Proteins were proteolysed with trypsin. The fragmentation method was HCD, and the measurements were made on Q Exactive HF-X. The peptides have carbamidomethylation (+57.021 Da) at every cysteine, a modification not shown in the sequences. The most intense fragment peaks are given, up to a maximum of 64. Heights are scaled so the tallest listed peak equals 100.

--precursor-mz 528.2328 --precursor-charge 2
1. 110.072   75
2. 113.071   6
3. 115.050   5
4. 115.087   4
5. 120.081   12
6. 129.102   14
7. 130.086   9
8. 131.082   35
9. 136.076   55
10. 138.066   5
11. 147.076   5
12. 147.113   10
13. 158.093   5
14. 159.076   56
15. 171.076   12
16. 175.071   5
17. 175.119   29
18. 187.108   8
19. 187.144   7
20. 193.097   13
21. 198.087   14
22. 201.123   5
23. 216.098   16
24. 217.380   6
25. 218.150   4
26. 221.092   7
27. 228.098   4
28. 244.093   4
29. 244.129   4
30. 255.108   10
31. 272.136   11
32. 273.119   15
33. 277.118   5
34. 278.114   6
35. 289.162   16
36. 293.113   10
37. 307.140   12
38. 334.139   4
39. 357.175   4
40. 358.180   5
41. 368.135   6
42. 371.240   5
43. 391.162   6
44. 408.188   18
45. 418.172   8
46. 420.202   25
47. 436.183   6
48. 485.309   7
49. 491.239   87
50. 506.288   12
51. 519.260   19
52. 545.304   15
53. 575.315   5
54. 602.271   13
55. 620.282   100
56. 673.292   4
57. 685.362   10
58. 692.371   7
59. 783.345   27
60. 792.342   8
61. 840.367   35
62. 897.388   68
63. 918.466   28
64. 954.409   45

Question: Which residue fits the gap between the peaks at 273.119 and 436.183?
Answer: Subtraction gives 163.064, which matches the residue mass of tyrosine (Y) (163.063).

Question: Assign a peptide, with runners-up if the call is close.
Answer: {"TGGGYEAMNR": "secure, 99%"}

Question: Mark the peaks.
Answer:
internal-GG	115.050
a2	131.082
imm(Y)	136.076
y1-NH3	158.093
b2	159.076
y1	175.119
internal-GY-CO	193.097
b3-H2O	198.087
b3	216.098
internal-GY	221.092
b4-H2O	255.108
y2-NH3	272.136
b4	273.119
internal-GGY	278.114
y2	289.162
internal-YE	293.113
a5	408.188
b5-H2O	418.172
y3	420.202
b5	436.183
y4	491.239
y5-H2O	602.271
y5	620.282
y6	783.345
y7	840.367
y8	897.388
y9	954.409